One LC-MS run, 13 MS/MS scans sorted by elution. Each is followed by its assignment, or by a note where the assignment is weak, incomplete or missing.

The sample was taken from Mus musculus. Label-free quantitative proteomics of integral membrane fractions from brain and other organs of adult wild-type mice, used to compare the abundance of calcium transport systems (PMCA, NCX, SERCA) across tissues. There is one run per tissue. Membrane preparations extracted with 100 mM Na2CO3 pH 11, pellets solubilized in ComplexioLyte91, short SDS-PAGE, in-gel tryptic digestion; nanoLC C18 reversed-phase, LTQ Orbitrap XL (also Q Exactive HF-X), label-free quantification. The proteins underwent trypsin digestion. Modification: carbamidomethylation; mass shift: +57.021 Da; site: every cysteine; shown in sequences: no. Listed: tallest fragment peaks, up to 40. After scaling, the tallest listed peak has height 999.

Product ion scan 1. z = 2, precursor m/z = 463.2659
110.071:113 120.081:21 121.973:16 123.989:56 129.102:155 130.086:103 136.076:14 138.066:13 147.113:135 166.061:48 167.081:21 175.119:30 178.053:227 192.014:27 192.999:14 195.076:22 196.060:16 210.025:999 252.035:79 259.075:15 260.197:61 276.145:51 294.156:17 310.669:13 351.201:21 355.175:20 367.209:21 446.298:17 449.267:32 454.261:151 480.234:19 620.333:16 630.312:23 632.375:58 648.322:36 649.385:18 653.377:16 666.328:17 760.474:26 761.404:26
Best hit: (+27.99)-HKWSVLK - 0.90
Peak assignments:
147.113 → y1 +K
260.197 → y2 +L
446.298 → y4 +SV
632.375 → y5 +W
760.474 → y6 +K
166.061 → b1 +(+27.99)-H
294.156 → b2 +K
480.234 → b3 +W
129.102 → y1-H2O
130.086 → y1-NH3
276.145 → b2-H2O
648.322 → b5-H2O
761.404 → b6-H2O
138.066 → a1
454.261 → parent-H2O 2+
110.071 → imm. H

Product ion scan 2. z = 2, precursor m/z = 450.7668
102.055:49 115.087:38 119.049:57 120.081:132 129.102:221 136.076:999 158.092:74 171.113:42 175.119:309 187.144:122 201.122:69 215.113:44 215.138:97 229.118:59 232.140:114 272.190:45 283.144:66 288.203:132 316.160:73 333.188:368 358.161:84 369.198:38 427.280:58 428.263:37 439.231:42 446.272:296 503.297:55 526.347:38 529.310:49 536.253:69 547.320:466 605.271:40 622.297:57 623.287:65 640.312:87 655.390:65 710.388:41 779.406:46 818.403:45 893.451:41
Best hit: (+27.99)-SIEVLRR - 0.60 / S(+27.99)IEVLRR - 0.25
Same sequence; the site is what is uncertain.
Peak assignments (first sequence):
175.119 → y1 +R
272.190 → y4 2+ +VLR
229.118 → b2 +(+27.99)-SI
358.161 → b3 +E
158.092 → y1-NH3
427.280 → y3-NH3
526.347 → y4-NH3
655.390 → y5-NH3
201.122 → a2
102.055 → imm. E

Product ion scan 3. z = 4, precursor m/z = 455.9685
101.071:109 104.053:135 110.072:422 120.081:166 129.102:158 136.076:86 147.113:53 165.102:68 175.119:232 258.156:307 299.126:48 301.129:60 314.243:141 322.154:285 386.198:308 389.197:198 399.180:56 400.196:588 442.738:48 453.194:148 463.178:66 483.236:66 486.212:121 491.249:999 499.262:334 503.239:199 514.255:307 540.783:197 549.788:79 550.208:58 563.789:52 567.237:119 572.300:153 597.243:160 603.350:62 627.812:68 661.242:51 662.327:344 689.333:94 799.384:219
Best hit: NRLDYHIS(+27.99)VQNMM(+15.99)R - 0.75 / NRLDYHIS(+27.99)VQNM(+15.99)MR - 0.10
Same sequence; the site is what is uncertain.
Peak assignments (first sequence):
175.119 → y1 +R
322.154 → y2 +M(+15.99)
453.194 → y3 +M
567.237 → y4 +N
499.262 → b4
662.327 → b5 +Y
799.384 → b6 +H
400.196 → b6 2+
514.255 → b8 2+ +IS(+27.99)
563.789 → b9 2+ +V
627.812 → b10 2+ +Q
258.156 → y2-CH4SO
389.197 → y3-CH4SO
503.239 → y4-CH4SO
550.208 → y4-NH3
301.129 → YH internal
101.071 → imm. Q
104.053 → imm. M
110.072 → imm. H
136.076 → imm. Y

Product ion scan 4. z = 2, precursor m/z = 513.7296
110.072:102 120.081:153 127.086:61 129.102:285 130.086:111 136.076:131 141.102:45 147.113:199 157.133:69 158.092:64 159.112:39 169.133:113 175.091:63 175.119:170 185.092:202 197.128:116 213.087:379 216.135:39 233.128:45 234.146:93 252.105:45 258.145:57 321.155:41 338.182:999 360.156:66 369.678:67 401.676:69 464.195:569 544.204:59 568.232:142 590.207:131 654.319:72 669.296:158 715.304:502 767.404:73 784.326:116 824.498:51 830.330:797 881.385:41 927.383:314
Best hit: VPDFS(+27.99)DYR - 0.90
Peak assignments:
175.119 → y1 +R
338.182 → y2 +Y
568.232 → y4 +S(+27.99)D
715.304 → y5 +F
830.330 → y6 +D
927.383 → y7 +P
464.195 → y7 2+
197.128 → b2 +VP
158.092 → y1-NH3
321.155 → y2-NH3
169.133 → a2
185.092 → PD-CO internal
213.087 → PD internal
360.156 → PDF internal
590.207 → PDFS(+27.99)D internal
120.081 → imm. F
136.076 → imm. Y

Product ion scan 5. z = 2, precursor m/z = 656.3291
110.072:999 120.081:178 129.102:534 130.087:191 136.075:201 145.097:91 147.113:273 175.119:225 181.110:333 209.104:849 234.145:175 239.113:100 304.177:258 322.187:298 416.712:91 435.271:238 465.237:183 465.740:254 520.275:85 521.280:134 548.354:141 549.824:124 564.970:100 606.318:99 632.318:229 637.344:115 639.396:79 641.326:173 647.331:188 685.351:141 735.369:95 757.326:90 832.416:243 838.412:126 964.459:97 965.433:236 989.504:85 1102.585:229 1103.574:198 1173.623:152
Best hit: HALIIYDDLSK with an aluminium ion in place of three protons (+23.958 Da) (unlocalised) - 0.90
Peak assignments:
147.113 → y1 +K
234.145 → y2 +S
209.104 → b2 +HA
322.187 → b3 +L
435.271 → b4 +I
548.354 → b5 +I
965.433 → b8 +YD(+23.96)D
129.102 → y1-H2O
130.087 → y1-NH3
304.177 → b3-H2O
181.110 → a2
647.331 → parent-H2O 2+
110.072 → imm. H
136.075 → imm. Y

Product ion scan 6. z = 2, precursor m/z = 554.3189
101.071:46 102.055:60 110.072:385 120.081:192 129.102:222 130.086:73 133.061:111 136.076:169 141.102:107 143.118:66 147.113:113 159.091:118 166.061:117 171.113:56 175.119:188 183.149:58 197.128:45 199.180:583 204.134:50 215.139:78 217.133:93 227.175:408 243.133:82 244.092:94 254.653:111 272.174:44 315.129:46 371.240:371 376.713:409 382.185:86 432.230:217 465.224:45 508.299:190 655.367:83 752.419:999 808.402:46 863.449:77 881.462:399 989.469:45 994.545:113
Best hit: ILEPFHPVR - 0.99
Peak assignments:
175.119 → y1 +R
371.240 → y3 +PV
508.299 → y4 +H
254.653 → y4 2+
655.367 → y5 +F
752.419 → y6 +P
376.713 → y6 2+
881.462 → y7 +E
994.545 → y8 +L
227.175 → b2 +IL
863.449 → y7-H2O
432.230 → y7-H2O 2+
199.180 → a2
197.128 → PV internal
215.139 → LE-CO internal
243.133 → LE internal
382.185 → PFH internal
102.055 → imm. E
110.072 → imm. H
120.081 → imm. F

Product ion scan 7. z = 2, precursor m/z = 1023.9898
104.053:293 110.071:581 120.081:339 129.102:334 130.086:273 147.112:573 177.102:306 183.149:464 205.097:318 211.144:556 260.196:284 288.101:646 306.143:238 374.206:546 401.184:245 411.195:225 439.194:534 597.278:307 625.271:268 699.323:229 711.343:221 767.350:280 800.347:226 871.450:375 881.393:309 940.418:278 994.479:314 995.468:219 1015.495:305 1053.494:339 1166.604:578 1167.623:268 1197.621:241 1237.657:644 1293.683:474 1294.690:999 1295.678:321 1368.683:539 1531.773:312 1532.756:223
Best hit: (+27.99)-GAMITHQNIINDCSGFIK - 0.85
Peak assignments:
147.112 → y1 +K
260.196 → y2 +I
711.343 → y6
940.418 → y8 +ND
1053.494 → y9 +I
288.101 → b3 +(+27.99)-GAM
401.184 → b4 +I
767.350 → b7 +THQ
881.393 → b8 +N
994.479 → b9 +I
129.102 → y1-H2O
130.086 → y1-NH3
177.102 → GF-CO internal
205.097 → GF internal
104.053 → imm. M
110.071 → imm. H
120.081 → imm. F

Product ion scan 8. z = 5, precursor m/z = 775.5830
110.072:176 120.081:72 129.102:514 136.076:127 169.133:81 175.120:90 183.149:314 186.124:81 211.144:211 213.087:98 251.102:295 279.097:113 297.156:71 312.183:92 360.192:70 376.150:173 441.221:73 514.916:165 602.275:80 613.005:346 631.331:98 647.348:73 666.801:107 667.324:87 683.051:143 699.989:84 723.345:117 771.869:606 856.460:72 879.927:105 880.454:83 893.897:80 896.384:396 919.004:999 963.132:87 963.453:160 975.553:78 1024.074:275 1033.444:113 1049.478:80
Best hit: EGKPVYISLPHFLHASPDVS(+27.99)EPIEGLHPNEDEHR - 0.35
Peak assignments:
175.120 → y1 +R
312.183 → y2 +H
441.221 → y3 +E
896.384 → y7
1033.444 → y8 +H
602.275 → y10 2+ +GL
666.801 → y11 2+ +E
723.345 → y12 2+ +I
771.869 → y13 2+ +P
514.916 → y13 3+
893.897 → y15 2+ +S(+27.99)E
1049.478 → y18 2+ +PDV
699.989 → y18 3+
963.132 → y25 3+
297.156 → b3-H2O
856.460 → b8-H2O
880.454 → b16-NH3 2+
360.192 → PVY internal
647.348 → PIEGLH internal
110.072 → imm. H
120.081 → imm. F
136.076 → imm. Y

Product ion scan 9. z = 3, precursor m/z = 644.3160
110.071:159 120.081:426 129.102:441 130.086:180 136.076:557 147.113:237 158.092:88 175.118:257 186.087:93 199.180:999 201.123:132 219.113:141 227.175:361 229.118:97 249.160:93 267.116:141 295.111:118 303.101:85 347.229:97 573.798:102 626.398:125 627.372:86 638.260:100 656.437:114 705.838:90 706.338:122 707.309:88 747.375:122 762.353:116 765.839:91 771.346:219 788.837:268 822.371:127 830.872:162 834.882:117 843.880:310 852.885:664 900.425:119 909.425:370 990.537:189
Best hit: ILYMMDEINNPVLTVK + a calcium ion in place of two protons (+37.947 Da) (site open) - 0.40
Peak assignments:
147.113 → y1 +K
347.229 → y3 +TV
656.437 → y6 +PVL
705.838 → y12 2+
771.346 → y13 2+ +M
852.885 → y14 2+ +Y
909.425 → y15 2+ +L
227.175 → b2 +IL
129.102 → y1-H2O
130.086 → y1-NH3
573.798 → y10-H2O 2+
762.353 → y13-H2O 2+
843.880 → y14-H2O 2+
900.425 → y15-H2O 2+
199.180 → a2
201.123 → TV internal
267.116 → YM-CO internal
295.111 → YM internal
136.076 → imm. Y
706.338 → y12 2+ M+1

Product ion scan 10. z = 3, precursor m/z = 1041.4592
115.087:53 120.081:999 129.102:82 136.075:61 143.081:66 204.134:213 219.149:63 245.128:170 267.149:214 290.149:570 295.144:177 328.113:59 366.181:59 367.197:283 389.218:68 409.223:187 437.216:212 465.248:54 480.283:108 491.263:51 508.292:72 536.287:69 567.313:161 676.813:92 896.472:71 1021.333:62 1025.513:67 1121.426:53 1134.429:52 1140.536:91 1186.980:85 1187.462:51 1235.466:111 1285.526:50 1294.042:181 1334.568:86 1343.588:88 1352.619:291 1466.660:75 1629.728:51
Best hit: AAFFVTLDEDSHCYNPDDETS(+27.99)LSLYGK - 0.55 / AAFFVTLDEDSHCYNPDDET(+27.99)SLSLYGK - 0.30
Same sequence; the site is what is uncertain.
Peak assignments (first sequence):
204.134 → y2 +GK
367.197 → y3 +Y
480.283 → y4 +L
567.313 → y5 +S
896.472 → y8 +TS(+27.99)L
1025.513 → y9 +E
1140.536 → y10 +D
1352.619 → y12 +PD
676.813 → y12 2+
1466.660 → y13 +N
1629.728 → y14 +Y
1186.980 → y20 2+
1294.042 → y22 2+ +TL
143.081 → b2 +AA
290.149 → b3 +F
437.216 → b4 +F
536.287 → b5 +V
129.102 → y1-H2O
1285.526 → y22-NH3 2+
1334.568 → y23-H2O 2+
115.087 → a2
409.223 → a4
508.292 → a5
267.149 → FF-CO internal
295.144 → FF internal
328.113 → PDD internal
366.181 → AFF internal
465.248 → AFFV internal
120.081 → imm. F
136.075 → imm. Y

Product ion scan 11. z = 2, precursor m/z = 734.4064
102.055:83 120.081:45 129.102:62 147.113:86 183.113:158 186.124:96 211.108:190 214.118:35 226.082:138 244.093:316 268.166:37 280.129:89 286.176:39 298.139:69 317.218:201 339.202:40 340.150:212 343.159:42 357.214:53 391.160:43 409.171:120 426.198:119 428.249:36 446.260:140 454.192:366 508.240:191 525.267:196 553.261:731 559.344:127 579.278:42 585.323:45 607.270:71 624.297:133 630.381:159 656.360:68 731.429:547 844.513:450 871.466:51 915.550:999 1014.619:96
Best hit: E(-18.01)VENVAITALEGLK - 0.50 / EVE(-18.01)NVAITALEGLK - 0.35
Same sequence; the site is what is uncertain.
Peak assignments (first sequence):
147.113 → y1 +K
317.218 → y3 +GL
446.260 → y4 +E
559.344 → y5 +L
630.381 → y6 +A
731.429 → y7 +T
844.513 → y8 +I
915.550 → y9 +A
1014.619 → y10 +V
211.108 → b2 +E(-18.01)V
340.150 → b3 +E
454.192 → b4 +N
553.261 → b5 +V
624.297 → b6 +A
129.102 → y1-H2O
428.249 → y4-H2O
357.214 → y7-H2O 2+
607.270 → b6-NH3
183.113 → a2
426.198 → a4
525.267 → a5
186.124 → NV-CO internal
214.118 → NV internal
226.082 → EN-H2O internal
244.093 → EN internal
268.166 → AIT-H2O internal
286.176 → AIT internal
343.159 → VEN internal
102.055 → imm. E

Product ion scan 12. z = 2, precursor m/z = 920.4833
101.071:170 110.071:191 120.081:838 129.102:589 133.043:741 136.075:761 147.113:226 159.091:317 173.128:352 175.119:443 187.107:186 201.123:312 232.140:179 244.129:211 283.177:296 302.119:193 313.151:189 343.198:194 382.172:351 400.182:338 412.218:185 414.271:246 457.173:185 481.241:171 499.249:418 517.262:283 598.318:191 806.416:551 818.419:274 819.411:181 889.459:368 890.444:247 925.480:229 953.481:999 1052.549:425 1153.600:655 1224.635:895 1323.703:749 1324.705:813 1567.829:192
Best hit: SSVSGVVATVFGAT(+27.99)GFLGR - 0.35
Peak assignments:
175.119 → y1 +R
232.140 → y2 +G
806.416 → y8
953.481 → y9 +F
1052.549 → y10 +V
1153.600 → y11 +T
1224.635 → y12 +A
1323.703 → y13 +V
517.262 → b6
400.182 → b5-H2O
499.249 → b6-H2O
598.318 → b7-H2O
173.128 → TV-CO internal
187.107 → SV internal
201.123 → TV internal
244.129 → VSG internal
343.198 → VSGV internal
120.081 → imm. F
1324.705 → y13 M+1

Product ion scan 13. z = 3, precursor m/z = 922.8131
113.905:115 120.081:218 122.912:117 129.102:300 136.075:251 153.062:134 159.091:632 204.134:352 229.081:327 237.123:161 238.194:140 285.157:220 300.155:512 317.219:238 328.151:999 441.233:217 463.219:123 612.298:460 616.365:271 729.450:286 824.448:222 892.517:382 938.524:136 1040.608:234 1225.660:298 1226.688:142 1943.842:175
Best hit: (+27.99)-EAVLNGLVATEVWMWFYIGEIIGK - 0.40
Peak assignments:
204.134 → y2 +GK
317.219 → y3 +I
616.365 → y6 +GEI
729.450 → y7 +I
892.517 → y8 +Y
1225.660 → y10 +WF
229.081 → b2 +(+27.99)-EA
328.151 → b3 +V
441.233 → b4 +L
612.298 → b6 +NG
824.448 → b8 +LV
129.102 → y1-H2O
300.155 → a3
285.157 → LNG internal
463.219 → YIGE internal
120.081 → imm. F
136.075 → imm. Y
159.091 → imm. W